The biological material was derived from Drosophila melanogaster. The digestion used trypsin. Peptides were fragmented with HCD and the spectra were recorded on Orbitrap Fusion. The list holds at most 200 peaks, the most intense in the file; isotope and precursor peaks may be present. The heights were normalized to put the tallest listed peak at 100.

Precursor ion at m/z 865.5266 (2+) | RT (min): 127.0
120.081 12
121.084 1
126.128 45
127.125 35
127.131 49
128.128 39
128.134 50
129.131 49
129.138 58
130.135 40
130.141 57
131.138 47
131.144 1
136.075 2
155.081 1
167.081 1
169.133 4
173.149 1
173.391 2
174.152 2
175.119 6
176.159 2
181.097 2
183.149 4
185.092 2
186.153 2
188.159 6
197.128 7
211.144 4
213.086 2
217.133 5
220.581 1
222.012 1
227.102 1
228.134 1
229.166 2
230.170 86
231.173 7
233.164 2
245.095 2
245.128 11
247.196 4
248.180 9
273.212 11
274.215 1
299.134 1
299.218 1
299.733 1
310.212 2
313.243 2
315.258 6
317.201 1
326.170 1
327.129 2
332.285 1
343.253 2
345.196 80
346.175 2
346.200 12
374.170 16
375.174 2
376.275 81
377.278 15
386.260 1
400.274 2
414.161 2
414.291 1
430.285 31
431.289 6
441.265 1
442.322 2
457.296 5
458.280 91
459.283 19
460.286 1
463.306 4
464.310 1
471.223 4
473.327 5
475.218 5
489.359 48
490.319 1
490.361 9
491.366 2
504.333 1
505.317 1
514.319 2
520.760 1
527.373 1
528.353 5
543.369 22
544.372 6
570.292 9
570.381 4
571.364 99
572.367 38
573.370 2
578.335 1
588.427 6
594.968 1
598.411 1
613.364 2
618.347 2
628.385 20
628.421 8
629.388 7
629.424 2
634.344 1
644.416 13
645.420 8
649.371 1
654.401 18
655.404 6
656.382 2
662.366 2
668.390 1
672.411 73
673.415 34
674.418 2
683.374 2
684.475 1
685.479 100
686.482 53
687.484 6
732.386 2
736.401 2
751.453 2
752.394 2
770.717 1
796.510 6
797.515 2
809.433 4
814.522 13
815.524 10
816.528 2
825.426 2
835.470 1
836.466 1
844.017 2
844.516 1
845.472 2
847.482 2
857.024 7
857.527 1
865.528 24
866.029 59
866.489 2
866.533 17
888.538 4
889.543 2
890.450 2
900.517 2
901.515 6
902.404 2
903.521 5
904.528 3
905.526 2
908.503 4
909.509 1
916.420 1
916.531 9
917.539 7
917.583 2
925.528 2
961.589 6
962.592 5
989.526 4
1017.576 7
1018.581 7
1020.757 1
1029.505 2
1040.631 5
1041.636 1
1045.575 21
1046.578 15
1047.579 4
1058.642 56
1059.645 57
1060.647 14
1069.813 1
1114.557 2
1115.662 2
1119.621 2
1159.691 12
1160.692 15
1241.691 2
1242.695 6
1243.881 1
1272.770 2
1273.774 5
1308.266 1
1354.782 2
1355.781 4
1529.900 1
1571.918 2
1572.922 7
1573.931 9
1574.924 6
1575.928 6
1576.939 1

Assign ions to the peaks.
mz,ion
120.081,imm. F
121.084,imm. F M+1
126.128,tag reporter
127.125,tag reporter
127.131,tag reporter
128.128,tag reporter
128.134,tag reporter
129.131,tag reporter
129.138,tag reporter
130.135,tag reporter
130.141,tag reporter
131.138,tag reporter
131.144,tag reporter
169.133,internal PV-CO
197.128,internal PV
217.133,internal PF-CO
227.102,internal EP
230.170,cleaved tag
231.173,cleaved tag M+1
245.128,internal PF
310.212,internal PVL
317.201,a1+
326.170,internal EPV
345.196,b1+
346.175,internal TPF
346.200,b1+ M+1
374.170,internal PFE
375.174,internal PFE M+1
376.275,y1+
377.278,y1+ M+1
430.285,a2+
431.289,a2+ M+1
458.280,b2+
459.283,b2+ M+1
460.286,b2+ M+2
471.223,internal PFEP
475.218,internal TPFE
489.359,y2+
490.361,y2+ M+1
491.366,y2+ M+2
543.369,a3+
544.372,a3+ M+1
570.292,internal PFEPV
571.364,b3+
572.367,b3+ M+1
573.370,b3+ M+2
588.427,y3+
644.416,a4+
645.420,a4+ M+1
654.401,b4-H2O+
655.404,b4-H2O+ M+1
672.411,b4+
673.415,b4+ M+1
674.418,b4+ M+2
683.374,internal PFEPVL
685.479,y4+
686.482,y4+ M+1
687.484,y4+ M+2
751.453,b5-H2O+
796.510,y5-H2O+
797.515,y5-H2O+ M+1
814.522,y5+
815.524,y5+ M+1
816.528,y5+ M+2
865.528,precursor++
888.538,a6+
889.543,a6+ M+1
916.531,b6+
917.539,b6+ M+1
961.589,y6+
962.592,y6+ M+1
1017.576,a7+
1018.581,a7+ M+1
1040.631,y7-H2O+
1041.636,y7-H2O+ M+1
1045.575,b7+
1046.578,b7+ M+1
1047.579,b7+ M+2
1058.642,y7+
1059.645,y7+ M+1
1060.647,y7+ M+2
1159.691,y8+
1160.692,y8+ M+1
1241.691,b9+
1272.770,y9+
1354.782,b10+

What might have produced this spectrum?
1. [+229.1629]-DLLTPFEPVLK[+229.1629] 99%

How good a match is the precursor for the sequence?
Error in ppm: -2.6 (calculated m/z 865.5289).

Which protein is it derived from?
IP17403p (Tmep, A1A714), residues 258 to 268.

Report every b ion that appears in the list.
b1, b2, b3, b4, b6, b7, b9 and b10.